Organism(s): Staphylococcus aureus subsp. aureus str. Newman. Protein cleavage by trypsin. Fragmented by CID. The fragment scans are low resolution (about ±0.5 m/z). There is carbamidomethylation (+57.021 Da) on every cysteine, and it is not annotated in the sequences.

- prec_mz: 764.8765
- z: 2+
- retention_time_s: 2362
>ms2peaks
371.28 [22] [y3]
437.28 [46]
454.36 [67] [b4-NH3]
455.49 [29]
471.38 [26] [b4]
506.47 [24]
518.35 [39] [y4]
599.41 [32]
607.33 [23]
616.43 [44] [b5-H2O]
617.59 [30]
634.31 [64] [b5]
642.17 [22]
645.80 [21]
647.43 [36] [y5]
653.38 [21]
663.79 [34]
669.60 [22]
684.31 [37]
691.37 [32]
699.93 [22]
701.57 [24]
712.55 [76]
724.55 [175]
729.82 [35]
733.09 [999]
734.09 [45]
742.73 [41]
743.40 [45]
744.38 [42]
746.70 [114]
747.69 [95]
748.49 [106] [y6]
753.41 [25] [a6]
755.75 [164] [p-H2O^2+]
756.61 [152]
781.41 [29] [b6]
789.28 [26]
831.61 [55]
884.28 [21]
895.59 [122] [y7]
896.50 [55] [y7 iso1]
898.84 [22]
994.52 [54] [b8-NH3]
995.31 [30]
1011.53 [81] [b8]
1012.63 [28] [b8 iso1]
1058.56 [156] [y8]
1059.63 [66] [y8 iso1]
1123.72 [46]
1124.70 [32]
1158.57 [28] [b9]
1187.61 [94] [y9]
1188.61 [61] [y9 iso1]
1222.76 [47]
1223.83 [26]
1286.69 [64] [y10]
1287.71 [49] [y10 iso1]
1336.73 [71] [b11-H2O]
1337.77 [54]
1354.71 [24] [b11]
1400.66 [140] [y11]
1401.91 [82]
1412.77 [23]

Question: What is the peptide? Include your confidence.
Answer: KNVEYFTEM[Oxidation]PVR
ID confidence: 0.99

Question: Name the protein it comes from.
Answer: Alkaline shock response membrane anchor protein AmaP (NWMN_2088, A0A0H3K9V4), residues 154 to 165.